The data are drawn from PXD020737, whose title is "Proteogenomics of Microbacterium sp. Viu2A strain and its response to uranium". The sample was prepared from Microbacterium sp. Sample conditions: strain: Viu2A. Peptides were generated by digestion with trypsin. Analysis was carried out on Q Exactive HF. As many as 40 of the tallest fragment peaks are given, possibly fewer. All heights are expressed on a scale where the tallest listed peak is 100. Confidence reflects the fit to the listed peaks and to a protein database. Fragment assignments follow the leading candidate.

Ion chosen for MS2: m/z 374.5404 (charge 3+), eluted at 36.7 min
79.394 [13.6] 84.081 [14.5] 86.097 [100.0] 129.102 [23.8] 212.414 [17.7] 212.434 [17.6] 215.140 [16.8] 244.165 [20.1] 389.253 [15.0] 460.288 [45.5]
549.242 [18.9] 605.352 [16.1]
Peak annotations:
* 389.253 = y3 +LTR
* 460.288 = y4 +A
* 549.242 = b6
* 215.140 = int LT
* 86.097 = immonium L/I
Proposed peptides:
1. HEGPAGIALTR, probability 90%
Chemical formula: C48H80N16O15 | Calculated mass: 1120.5989 Da | Mass error: +0.4 ppm | Explained intensity: 61% | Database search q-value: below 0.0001 | Residues the ladder does not order: H1-G6, L9-R11